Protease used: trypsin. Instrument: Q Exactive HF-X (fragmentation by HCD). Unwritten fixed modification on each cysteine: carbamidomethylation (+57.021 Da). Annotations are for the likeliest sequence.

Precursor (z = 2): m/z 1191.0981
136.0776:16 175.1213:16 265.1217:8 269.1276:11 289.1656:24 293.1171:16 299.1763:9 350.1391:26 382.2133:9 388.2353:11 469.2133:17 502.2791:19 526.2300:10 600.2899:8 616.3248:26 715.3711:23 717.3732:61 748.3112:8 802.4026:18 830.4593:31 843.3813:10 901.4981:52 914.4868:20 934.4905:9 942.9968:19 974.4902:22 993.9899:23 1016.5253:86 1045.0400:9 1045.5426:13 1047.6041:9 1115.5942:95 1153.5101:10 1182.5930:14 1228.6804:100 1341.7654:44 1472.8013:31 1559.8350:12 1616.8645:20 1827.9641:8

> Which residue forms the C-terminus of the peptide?
R, arginine.

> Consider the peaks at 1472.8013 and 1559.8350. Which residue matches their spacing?
The residue mass of serine (S) is 87.0320, which matches the gap of 87.0337.

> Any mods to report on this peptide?
No reportable modification.

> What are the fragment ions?
175.1213 (y(1) +R), 289.1656 (y(2) +N), 388.2353 (y(3) +V), 502.2791 (y(4) +N), 616.3248 (y(5) +N), 717.3732 (y(6) +T), 830.4593 (y(7) +L), 901.4981 (y(8) +A), 1016.5253 (y(9) +D), 1115.5942 (y(10) +V), 1228.6804 (y(11) +I), 1341.7654 (y(12) +I), 1472.8013 (y(13) +M), 1559.8350 (y(14) +S), 1616.8645 (y(15) +G), 1827.9641 (y(17) +PN), 914.4868 (y(17)++), 942.9968 (y(18)++ +G), 1045.0400 (y(20)++ +GF), 293.1171 (b(2) +YE), 350.1391 (b(3) +G), 1153.5101 (b(11)), 934.4905 (y(18)-NH3++), 265.1217 (a(2)), 1182.5930 (p-NH3++), 269.1276 (internal-GPN), 600.2899 (internal-PNGSMI), 136.0776 (immonium Y), 1045.5426 (y(20)++ M+1)

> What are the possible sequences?
YEGFGPNGSMIIVDALTNNVNR
Posterior probability: 99%